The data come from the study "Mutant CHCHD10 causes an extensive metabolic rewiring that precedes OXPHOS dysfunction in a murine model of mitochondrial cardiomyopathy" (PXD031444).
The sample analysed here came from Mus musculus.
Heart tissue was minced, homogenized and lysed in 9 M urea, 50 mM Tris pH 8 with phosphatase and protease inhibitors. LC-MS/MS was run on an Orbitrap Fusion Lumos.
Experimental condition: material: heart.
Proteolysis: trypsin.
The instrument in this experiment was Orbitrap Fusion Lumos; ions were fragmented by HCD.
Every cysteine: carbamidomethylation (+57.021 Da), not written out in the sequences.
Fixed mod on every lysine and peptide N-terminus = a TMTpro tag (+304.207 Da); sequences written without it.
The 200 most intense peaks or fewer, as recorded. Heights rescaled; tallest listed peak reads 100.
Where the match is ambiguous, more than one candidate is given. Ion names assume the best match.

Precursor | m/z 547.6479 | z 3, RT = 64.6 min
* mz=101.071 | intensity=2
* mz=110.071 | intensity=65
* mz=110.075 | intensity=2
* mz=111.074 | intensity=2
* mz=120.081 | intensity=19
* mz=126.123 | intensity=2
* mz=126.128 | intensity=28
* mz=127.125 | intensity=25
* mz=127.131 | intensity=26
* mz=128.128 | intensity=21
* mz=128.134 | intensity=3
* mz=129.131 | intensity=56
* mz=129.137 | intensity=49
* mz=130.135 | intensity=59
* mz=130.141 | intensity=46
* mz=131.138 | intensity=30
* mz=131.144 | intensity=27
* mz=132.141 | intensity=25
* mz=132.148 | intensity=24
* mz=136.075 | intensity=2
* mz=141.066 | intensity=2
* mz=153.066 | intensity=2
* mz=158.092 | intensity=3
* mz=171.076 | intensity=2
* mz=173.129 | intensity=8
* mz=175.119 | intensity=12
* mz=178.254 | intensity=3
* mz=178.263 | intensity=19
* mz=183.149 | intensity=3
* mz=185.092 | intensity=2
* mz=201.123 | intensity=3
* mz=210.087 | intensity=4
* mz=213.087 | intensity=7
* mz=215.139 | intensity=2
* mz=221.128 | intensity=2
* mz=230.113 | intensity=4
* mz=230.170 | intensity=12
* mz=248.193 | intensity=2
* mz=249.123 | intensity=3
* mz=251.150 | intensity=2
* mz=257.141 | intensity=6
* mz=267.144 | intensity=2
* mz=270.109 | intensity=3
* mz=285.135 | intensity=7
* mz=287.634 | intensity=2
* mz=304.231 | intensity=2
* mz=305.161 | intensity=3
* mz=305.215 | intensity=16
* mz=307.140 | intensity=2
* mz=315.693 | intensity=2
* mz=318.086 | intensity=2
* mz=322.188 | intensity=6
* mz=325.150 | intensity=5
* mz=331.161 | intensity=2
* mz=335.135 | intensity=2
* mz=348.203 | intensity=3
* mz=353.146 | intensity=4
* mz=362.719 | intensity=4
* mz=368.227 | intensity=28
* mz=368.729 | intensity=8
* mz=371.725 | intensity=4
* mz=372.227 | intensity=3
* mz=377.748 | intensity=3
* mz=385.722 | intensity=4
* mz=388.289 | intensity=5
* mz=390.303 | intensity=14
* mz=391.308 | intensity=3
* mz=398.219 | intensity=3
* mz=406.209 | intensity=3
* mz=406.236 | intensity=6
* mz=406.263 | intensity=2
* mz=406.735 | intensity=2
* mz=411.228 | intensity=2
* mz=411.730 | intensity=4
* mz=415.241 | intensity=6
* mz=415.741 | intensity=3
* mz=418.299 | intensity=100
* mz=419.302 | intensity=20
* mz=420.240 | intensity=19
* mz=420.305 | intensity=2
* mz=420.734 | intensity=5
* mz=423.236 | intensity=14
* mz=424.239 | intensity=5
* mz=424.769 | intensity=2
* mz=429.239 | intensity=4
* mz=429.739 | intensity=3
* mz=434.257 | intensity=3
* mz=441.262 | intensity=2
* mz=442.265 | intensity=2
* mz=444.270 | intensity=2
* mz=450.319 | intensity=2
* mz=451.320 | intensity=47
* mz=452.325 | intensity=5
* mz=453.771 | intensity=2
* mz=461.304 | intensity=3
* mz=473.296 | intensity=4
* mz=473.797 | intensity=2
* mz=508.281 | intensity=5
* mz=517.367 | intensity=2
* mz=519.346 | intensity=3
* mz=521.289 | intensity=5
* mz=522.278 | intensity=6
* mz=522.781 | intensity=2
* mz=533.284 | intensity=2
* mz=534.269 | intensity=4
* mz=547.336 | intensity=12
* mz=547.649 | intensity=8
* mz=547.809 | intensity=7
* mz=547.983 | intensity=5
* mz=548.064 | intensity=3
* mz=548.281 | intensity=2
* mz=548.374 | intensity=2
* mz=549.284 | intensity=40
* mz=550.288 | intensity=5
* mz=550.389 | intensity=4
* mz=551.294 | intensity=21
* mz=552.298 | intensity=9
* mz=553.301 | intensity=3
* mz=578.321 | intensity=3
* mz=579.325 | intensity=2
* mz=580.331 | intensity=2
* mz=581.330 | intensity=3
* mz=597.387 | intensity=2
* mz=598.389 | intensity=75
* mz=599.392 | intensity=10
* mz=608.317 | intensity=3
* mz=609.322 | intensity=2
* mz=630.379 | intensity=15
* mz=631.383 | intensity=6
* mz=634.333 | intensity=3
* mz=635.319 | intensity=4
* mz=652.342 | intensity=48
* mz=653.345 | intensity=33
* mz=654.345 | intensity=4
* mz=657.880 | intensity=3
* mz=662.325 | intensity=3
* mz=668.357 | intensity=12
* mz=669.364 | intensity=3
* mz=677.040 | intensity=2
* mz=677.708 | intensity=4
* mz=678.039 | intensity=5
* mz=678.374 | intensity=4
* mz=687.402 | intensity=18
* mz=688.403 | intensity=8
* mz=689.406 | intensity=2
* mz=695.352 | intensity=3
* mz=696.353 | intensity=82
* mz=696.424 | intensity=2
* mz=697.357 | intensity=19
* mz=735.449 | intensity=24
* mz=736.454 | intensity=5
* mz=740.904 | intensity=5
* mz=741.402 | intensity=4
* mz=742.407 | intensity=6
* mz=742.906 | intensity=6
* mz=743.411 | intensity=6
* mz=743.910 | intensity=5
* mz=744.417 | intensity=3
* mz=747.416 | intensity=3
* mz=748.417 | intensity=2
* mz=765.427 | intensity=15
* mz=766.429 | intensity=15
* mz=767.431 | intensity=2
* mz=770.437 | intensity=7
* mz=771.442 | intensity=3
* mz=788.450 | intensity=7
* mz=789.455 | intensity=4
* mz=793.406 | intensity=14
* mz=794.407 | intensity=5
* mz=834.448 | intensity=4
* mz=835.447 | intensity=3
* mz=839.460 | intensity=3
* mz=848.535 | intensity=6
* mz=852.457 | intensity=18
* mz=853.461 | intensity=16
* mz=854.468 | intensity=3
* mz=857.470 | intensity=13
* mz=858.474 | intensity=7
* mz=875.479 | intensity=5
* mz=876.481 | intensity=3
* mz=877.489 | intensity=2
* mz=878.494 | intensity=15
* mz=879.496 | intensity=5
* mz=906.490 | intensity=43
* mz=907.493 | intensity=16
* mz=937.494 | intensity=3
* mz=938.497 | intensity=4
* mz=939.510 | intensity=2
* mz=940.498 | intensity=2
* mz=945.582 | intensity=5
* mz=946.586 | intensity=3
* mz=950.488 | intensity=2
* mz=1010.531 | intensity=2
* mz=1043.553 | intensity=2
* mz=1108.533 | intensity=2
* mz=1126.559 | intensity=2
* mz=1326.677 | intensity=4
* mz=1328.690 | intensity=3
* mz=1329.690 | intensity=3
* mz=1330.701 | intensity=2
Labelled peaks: 110.071 (imm(H)) | 111.074 (imm(H) M+1) | 120.081 (imm(F)) | 126.123 (reporter) | 126.128 (reporter) | 127.125 (reporter) | 127.131 (reporter) | 128.128 (reporter) | 128.134 (reporter) | 129.131 (reporter) | 129.137 (reporter) | 130.135 (reporter) | 130.141 (reporter) | 131.138 (reporter) | 131.144 (reporter) | 132.141 (reporter) | 132.148 (reporter) | 251.150 (internal LH) | 257.141 (internal HF-CO) | 285.135 (internal HF) | 305.215 (whole tag) | 348.203 (internal PLH) | 368.227 (y(3)^2) | 368.729 (y(3)^2 M+1) | 398.219 (internal LHF) | 420.240 (b(1)) | 424.769 (y(4)^2) | 451.320 (y(1)) | 452.325 (y(1) M+1) | 473.296 (y(5)^2) | 473.797 (y(5)^2 M+1) | 521.289 (a(2)) | 522.278 (b(6)^2) | 522.781 (b(6)^2 M+1) | 547.649 (precursor^3) | 547.983 (precursor^3 M+1) | 549.284 (b(2)) | 550.288 (b(2) M+1) | 598.389 (y(2)) | 599.392 (y(2) M+1) | 668.357 (a(3)) | 669.364 (a(3) M+1) | 696.353 (b(3)) | 697.357 (b(3) M+1) | 735.449 (y(3)) | 736.454 (y(3) M+1) | 793.406 (b(4)) | 794.407 (b(4) M+1) | 848.535 (y(4)) | 878.494 (a(5)) | 879.496 (a(5) M+1) | 906.490 (b(5)) | 907.493 (b(5) M+1) | 945.582 (y(5)) | 946.586 (y(5) M+1) | 1043.553 (b(6))
Peptide candidates:
1. DEFPLHFK - 0.99
Modifications: only the fixed ones
Formula: C66[13C]14H119N13[15N]4O19
Monoisotopic mass: 1639.9219 Da
Bond coverage: 7 of 7
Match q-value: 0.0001
From protein: F-box only protein 40 (Fbxo40, P62932)
Protein positions: 488-495
Probably mixed in: LPDGTSLTQTFR [z=3] - 175.119 (y(1)) | 322.188 (y(2)) | 423.236 (y(3)) | 551.294 (y(4)) | 630.379 (b(3)) | 652.342 (y(5)) | 687.402 (b(4)) | 765.427 (y(6)) | 788.450 (b(5)) | 852.457 (y(7)) | 875.479 (b(6)) | 1010.531 (y(9))